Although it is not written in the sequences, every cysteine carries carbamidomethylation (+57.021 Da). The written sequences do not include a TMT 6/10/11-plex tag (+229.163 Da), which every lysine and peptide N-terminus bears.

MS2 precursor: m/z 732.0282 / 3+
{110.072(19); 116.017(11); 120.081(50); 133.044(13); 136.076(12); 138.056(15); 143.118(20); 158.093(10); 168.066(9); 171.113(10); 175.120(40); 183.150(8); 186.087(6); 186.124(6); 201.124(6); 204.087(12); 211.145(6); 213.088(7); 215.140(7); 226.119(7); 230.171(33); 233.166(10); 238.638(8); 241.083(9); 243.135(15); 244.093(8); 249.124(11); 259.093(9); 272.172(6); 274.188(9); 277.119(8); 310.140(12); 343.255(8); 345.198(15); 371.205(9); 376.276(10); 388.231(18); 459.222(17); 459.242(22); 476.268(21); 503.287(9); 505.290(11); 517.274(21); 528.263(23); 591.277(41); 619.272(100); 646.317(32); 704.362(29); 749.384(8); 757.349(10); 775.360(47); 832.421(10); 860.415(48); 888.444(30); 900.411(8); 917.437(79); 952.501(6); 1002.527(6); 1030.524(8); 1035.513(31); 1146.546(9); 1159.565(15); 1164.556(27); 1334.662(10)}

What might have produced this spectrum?
1. N[Deamidated]NCLQGIEFLEEENVR (95%)

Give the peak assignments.
175.120: y1; 274.188: y2; 388.231: y3; 517.274: y4; 646.317: y5; 775.360: y6; 888.444: y7; 1035.513: y8; 1164.556: y9; 1334.662: y11; 345.198: b1; 459.242: b2; 619.272: b3; 860.415: b5; 917.437: b6; 1030.524: b7; 1159.565: b8; 158.093: y1-NH3; 371.205: y3-NH3; 757.349: y6-H2O; 1146.546: y9-H2O; 900.411: b6-NH3; 591.277: a3; 832.421: a5; 1002.527: a7; 143.118: internal-GI-CO; 171.113: internal-GI; 186.087: internal-QG; 215.140: internal-IE-CO; 241.083: internal-EE-H2O; 243.135: internal-IE; 244.093: internal-EN; 249.124: internal-EF-CO; 259.093: internal-EE; 277.119: internal-EF; 503.287: internal-IEFL; 120.081: F immonium; 133.044: C(cam) immonium; 230.171: whole tag

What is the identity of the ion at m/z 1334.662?
The ion observed at m/z 1334.662 is y11. It represents the last 11 residues (GIEFLEEENVR), charge 1+.

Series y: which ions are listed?
y1, y2, y3, y4, y5, y6, y7, y8, y9 and y11.

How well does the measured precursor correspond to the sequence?
Using the theoretical m/z of 732.0264, one obtains an error of +2.4 ppm.